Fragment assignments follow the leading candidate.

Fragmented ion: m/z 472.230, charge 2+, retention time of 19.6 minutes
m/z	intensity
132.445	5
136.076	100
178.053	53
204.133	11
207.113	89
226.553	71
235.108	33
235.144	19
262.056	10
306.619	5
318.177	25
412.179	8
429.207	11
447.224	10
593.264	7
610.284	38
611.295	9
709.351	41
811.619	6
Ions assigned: y2 +GK 204.133, y3 +N 318.177, y4 +E 447.224, y5 +Y 610.284, y6 +V 709.351, b2 +AY 235.108, y4-H2O 429.207, a2 207.113, imm(Y) 136.076
Sequence: AYVYENGK
Estimated confidence: high
Other contenders: none in contention
Explained intensity: 65%
Cleavages seen: 5 of 7
Protein's organism: Fervidobacterium pennivorans
Neutral mass: 942.445 Da
Stretches of unproven order: A1-Y2, G7-K8

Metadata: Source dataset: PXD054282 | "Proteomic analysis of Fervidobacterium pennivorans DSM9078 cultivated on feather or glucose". Species of origin: Fervidobacterium pennivorans DSM 9078. The proteins were cleaved with trypsin. The mass spectrometer used for acquisition was Orbitrap Exploris 480.